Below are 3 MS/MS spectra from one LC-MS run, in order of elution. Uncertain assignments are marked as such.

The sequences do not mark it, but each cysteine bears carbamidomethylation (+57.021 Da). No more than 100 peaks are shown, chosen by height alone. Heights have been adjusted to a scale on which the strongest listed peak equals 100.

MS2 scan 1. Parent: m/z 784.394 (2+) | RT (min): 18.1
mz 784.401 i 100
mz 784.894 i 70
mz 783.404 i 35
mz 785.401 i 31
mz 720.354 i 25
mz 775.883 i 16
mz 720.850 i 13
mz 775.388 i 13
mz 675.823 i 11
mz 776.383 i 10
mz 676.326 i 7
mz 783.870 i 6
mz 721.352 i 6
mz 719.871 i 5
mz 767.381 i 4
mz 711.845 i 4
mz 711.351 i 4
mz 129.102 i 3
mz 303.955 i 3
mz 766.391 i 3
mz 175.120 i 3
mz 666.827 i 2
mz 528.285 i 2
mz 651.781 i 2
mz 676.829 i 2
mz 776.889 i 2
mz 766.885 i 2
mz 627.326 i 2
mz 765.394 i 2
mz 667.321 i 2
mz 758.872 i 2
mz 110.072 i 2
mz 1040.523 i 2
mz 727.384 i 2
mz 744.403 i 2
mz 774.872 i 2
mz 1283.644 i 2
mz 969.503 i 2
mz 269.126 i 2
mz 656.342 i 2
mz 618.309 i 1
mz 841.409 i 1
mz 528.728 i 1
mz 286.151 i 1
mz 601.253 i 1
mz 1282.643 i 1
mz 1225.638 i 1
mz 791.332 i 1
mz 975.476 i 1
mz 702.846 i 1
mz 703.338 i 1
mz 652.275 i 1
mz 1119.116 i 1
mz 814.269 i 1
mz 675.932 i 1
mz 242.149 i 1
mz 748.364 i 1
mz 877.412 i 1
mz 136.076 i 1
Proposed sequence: ERIEAQNKPFDAK plus a sodium ion in place of a proton (+21.982 Da), site not determined - 90%
Fragment annotation: y1-H2O 129.102; b2-NH3 269.126; b2 286.151; b4 528.285; b11-H2O++ 666.827; b11++ 675.823; b11++ M+1 676.326; b11++ M+2 676.829; b12++ 711.351; y12++ 719.871; b6 727.384; parent-H2O++ 775.388; parent-NH3++ 775.883; parent-NH3++ M+1 776.383; parent-NH3++ M+2 776.889; parent++ 784.401; b7 841.409; b8 969.503; y9 1040.523; y11 1282.643; y11 M+1 1283.644

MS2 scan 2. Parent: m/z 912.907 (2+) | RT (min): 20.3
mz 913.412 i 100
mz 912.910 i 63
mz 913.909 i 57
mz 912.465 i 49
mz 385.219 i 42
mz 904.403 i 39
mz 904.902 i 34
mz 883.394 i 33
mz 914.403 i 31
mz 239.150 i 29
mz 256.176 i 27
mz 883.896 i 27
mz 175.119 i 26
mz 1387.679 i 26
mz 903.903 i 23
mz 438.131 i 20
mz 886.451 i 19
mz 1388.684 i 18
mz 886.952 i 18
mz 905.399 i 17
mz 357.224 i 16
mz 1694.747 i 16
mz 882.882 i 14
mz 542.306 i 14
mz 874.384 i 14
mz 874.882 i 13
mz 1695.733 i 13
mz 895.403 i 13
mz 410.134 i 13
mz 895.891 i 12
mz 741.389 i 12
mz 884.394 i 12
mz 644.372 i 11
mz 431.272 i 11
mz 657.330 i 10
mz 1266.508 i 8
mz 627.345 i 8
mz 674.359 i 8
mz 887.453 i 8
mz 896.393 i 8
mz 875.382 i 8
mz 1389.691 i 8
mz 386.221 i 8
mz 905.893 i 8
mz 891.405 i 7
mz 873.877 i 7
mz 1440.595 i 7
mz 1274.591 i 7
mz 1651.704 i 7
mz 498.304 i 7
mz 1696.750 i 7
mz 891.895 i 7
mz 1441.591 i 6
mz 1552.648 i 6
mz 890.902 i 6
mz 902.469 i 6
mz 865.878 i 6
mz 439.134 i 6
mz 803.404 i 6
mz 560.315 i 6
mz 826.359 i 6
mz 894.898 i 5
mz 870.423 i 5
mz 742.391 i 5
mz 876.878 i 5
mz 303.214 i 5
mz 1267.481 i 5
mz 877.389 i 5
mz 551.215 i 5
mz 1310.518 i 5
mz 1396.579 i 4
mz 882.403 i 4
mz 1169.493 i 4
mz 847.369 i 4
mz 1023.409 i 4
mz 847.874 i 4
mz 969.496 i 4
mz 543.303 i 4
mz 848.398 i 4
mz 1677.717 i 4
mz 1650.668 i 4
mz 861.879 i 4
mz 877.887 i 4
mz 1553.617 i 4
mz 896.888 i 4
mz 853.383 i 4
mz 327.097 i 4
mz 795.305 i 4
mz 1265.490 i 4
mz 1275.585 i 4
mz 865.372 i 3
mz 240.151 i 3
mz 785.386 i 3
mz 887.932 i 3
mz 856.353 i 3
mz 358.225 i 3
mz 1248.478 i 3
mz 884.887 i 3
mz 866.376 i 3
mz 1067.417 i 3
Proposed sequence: VRELENEVENEQKR and an iron(III) ion in place of three protons (+52.911 Da), position not fixed by the fragments - 90%
Fragment annotation: y1 175.119; b2-NH3 239.150; b2-NH3 M+1 240.151; b2 256.176; y2 303.214; a3 357.224; a3 M+1 358.225; b3 385.219; b3 M+1 386.221; y3 431.272; b4 498.304; y4-H2O 542.306; y4 560.315; b5 627.345; y5-NH3 657.330; y5 674.359; b6 741.389; b6 M+1 742.391; y6-H2O 785.386; y6 803.404; y7 902.469; parent-H2O++ 903.903; parent-H2O++ M+1 904.403; parent-H2O++ M+2 904.902; parent-H2O++ M+3 905.399; parent++ 912.910; parent++ M+1 913.412; parent++ M+2 913.909; parent++ M+3 914.403; b10-NH3 1248.478; b10 1265.490; y11 1440.595; y11 M+1 1441.591

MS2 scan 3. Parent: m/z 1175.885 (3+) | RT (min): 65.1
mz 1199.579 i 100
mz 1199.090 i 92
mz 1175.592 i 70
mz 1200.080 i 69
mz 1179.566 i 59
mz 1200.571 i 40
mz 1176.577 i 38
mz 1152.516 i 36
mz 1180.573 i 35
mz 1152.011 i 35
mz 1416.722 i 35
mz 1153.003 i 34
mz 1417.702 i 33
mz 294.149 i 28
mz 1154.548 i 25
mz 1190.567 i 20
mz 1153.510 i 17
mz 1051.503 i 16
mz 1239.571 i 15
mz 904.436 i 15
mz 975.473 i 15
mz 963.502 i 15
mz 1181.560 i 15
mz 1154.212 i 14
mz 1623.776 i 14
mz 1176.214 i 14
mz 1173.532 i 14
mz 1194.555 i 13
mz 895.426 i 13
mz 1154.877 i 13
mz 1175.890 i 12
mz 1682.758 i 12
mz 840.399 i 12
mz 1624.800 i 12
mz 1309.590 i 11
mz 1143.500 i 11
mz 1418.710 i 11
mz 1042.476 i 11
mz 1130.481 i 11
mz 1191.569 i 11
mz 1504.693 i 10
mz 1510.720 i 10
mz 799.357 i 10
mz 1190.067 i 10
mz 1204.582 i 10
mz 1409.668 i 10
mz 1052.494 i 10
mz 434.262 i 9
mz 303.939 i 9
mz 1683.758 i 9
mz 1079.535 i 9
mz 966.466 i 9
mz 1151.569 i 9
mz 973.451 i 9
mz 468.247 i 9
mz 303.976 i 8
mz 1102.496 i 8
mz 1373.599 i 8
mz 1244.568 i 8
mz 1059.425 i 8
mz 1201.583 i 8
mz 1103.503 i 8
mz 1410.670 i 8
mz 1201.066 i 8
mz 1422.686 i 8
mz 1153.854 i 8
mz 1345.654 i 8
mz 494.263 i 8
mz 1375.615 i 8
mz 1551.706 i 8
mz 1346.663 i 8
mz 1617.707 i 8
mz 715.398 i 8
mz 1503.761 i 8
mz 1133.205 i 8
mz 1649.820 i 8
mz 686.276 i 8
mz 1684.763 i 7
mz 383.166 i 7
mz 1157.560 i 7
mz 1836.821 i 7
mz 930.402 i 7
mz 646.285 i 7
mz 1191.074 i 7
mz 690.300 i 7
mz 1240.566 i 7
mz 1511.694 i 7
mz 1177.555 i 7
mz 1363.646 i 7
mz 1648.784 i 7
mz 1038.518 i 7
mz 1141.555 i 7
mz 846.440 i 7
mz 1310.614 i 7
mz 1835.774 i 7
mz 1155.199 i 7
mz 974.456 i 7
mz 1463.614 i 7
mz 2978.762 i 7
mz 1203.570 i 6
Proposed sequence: M[Oxidation]NEWAPRAPPEFVRDVMGSSAGAGSGEFHVYR via the M+2 peak - 25% / MNEWAPRAPPEFVRDVM[Oxidation]GSSAGAGSGEFHVYR via the M+2 peak - 15% / DLKCGSHTCSQVCHPQPCQPCPRLPHLVR via the M+1 peak - 15%
Fragment annotation for the leading candidate: b14-H2O++ 840.399; y9 1051.503; y11 1179.566; y11 M+1 1180.573

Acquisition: Species sampled: Mus musculus. Protease: trypsin. The measurements used Q Exactive HF as the mass spectrometer and HCD for fragmentation.